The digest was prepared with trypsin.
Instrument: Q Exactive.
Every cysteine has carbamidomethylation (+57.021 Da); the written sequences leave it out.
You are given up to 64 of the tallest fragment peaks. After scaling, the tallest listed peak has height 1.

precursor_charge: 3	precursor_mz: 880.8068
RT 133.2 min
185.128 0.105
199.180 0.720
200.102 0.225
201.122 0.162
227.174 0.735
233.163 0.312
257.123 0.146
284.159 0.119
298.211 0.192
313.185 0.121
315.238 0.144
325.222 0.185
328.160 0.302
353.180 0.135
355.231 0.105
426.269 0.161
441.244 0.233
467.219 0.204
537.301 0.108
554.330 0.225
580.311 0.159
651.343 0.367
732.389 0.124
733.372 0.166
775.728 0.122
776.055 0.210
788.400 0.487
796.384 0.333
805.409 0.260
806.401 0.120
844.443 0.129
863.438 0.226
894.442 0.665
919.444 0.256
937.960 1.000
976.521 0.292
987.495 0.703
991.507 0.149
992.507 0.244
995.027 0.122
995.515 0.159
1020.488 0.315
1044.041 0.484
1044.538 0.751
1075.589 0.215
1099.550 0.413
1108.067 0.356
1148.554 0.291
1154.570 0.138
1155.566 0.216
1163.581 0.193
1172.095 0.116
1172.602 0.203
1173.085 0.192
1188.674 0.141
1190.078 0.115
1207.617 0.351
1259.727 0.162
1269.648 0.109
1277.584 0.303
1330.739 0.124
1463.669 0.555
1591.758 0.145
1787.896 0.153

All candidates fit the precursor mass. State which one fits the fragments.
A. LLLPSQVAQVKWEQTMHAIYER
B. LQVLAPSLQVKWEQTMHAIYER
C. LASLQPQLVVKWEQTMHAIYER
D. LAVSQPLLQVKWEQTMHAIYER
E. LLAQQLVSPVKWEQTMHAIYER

E, peptide LLAQQLVSPVKWEQTMHAIYER. The number of matched b and y ions is 14 for A, 12 for B, 13 for C, 13 for D and 23 for E.

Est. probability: 0.99
Fragment matches:
- internal-LA, 185.128
- a2, 199.180
- internal-AQ, 200.102
- b2, 227.174
- internal-QQ, 257.123
- internal-VSP, 284.159
- b3, 298.211
- internal-LAQ, 313.185
- internal-PVK, 325.222
- internal-AQQ, 328.160
- b4, 426.269
- internal-LAQQ, 441.244
- y3, 467.219
- b5-NH3, 537.301
- b5, 554.330
- y4, 580.311
- y5, 651.343
- y6, 788.400
- y12^2, 796.384
- y20^3, 805.409
- y14^2, 894.442
- y7, 919.444
- y15^2, 937.960
- y16^2, 987.495
- y8, 1020.488
- y17^2, 1044.041
- y17^2 13C, 1044.538
- y18-NH3^2, 1099.550
- y18^2, 1108.067
- y9, 1148.554
- y19-NH3^2, 1163.581
- y19^2, 1172.095
- y19^2 13C, 1172.602
- y20^2, 1207.617
- y10, 1277.584
- y11, 1463.669
- y12, 1591.758
- y14, 1787.896